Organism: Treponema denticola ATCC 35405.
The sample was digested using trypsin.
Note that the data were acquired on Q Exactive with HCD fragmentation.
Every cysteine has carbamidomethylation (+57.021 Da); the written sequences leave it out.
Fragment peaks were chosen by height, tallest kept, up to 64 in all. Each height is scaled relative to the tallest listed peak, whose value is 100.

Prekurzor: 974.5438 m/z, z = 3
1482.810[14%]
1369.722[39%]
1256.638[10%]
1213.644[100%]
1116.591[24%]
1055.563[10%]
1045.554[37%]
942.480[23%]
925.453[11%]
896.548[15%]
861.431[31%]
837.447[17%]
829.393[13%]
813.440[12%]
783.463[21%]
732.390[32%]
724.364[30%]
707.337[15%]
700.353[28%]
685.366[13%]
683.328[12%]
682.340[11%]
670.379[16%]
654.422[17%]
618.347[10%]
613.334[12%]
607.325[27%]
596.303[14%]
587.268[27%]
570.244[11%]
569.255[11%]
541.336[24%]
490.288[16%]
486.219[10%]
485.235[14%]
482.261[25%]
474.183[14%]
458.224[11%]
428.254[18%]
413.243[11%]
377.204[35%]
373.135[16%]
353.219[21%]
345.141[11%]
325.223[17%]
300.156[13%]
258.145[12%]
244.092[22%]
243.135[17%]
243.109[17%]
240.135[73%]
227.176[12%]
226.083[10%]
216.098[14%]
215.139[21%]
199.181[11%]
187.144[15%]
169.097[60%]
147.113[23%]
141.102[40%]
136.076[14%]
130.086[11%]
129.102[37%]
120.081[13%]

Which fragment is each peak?
147.113 y1, 377.204 y3, 490.288 y4, 618.347 y5, 732.390 y6, 861.431 y7, 1045.554 y9, 1116.591 y10, 1213.644 y11, 607.325 y11++, 215.139 b2, 458.224 b4, 587.268 b5, 700.353 b6, 813.440 b7, 942.480 b8, 1055.563 b9, 1369.722 b12, 685.366 b12++, 1482.810 b13, 129.102 y1-H2O, 130.086 y1-NH3, 258.145 y2-H2O, 569.255 b5-H2O, 570.244 b5-NH3, 682.340 b6-H2O, 683.328 b6-NH3, 925.453 b8-NH3, 187.144 a2, 141.102 internal PA-CO, 169.097 internal PA, 199.181 internal LL-CO, 216.098 internal TN, 226.083 internal NE-H2O, 227.176 internal LL, 240.135 internal PAA, 243.109 internal NQ, 243.135 internal EL, 244.092 internal NE, 300.156 internal ADI, 345.141 internal TNE, 353.219 internal IPAA, 373.135 internal NEE, 413.243 internal ADIL, 428.254 internal LKAD, 474.183 internal TNEE, 482.261 internal PAALE, 485.235 internal LENQ, 486.219 internal NEEL, 596.303 internal PAALEN

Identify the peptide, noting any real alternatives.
{"ITNEELLELKADILIPAALENQITEK": "99%"}

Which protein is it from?
Glutamate dehydrogenase (gdhA, Q73P03), residues 275 to 300.

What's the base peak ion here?
The peak at m/z 1213.644 is assigned to y11, which represents the last 11 residues (PAALENQITEK), charge 1+.

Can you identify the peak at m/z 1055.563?
The ion observed at m/z 1055.563 is b9. It represents the first 9 residues (ITNEELLEL), charge 1+.

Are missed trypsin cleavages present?
1 skipped, after K10.